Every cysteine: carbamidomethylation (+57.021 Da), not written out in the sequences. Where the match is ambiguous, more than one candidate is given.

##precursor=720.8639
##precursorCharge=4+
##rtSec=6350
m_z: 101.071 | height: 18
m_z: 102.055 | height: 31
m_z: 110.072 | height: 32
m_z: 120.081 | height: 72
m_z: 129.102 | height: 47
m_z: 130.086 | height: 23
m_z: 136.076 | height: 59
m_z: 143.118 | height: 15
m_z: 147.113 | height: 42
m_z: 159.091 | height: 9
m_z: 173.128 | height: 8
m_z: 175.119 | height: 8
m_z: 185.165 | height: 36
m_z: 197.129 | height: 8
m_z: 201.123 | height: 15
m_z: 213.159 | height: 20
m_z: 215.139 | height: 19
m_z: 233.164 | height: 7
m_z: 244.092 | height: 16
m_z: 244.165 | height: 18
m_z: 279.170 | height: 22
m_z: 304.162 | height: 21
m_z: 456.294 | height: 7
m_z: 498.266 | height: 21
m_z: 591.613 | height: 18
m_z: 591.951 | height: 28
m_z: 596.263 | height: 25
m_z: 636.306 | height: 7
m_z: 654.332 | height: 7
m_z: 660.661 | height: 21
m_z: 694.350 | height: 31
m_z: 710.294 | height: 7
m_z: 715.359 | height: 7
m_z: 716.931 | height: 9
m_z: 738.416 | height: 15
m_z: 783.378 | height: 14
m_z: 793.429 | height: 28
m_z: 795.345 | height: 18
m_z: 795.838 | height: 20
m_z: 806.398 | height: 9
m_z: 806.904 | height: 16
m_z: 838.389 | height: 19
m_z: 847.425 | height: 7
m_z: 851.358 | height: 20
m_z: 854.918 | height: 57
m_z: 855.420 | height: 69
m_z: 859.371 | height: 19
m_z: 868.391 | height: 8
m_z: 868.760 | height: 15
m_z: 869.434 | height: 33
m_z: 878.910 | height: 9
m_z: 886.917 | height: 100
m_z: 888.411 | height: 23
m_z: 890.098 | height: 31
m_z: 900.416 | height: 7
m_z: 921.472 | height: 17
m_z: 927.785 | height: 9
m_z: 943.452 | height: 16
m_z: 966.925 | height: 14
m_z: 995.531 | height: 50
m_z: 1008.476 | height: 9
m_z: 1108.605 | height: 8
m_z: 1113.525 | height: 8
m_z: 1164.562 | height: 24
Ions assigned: 175.119: y1 +R, 304.162: y2 +E, 596.263: y4 +YE, 838.389: y13^2, 886.917: y14^2 +P, 591.613: y14^3, 943.452: y15^2 +L, 1164.562: y19^2, 890.098: y22^3 +SRP, 927.785: y23^3 +L, 213.159: b2 +VL, 456.294: b4 +SR, 738.416: b7 +PNA, 995.531: b9 +QE, 498.266: b9^2, 1108.605: b10 +L, 854.918: y14-CH4SO^2, 185.165: a2, 101.071: Q immonium, 102.055: E immonium, 136.076: Y immonium, 591.951: y14^3 iso1, 855.420: y14-CH4SO^2 iso1
Best candidate: VLSRPNAQELPSM[Oxidation]YQRLGLDYEER
Estimated confidence: highly likely
Runners-up: none
Modifications: oxidation on M13; Formula: C124H198N36O41S; Calculated mass: 2879.4236 Da; Precursor error: +1.0 ppm; Intensity explained: 48%; Bonds covered: 11 of 23; Source protein: Prohibitin-2 (PHB2, Q99623); Position in protein: 108-131; Protein's organism: Homo sapiens; Neutral mass: 2879.426 Da; Stretches of unproven order: S3-R4, N6-A7, Q8-E9, S12-D20, Y21-E22

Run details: Organism: Homo sapiens. Conditions of this sample: method: Q Exactive, LC-MS/MS. Proteolysis was carried out with trypsin. Fragmentation used: HCD.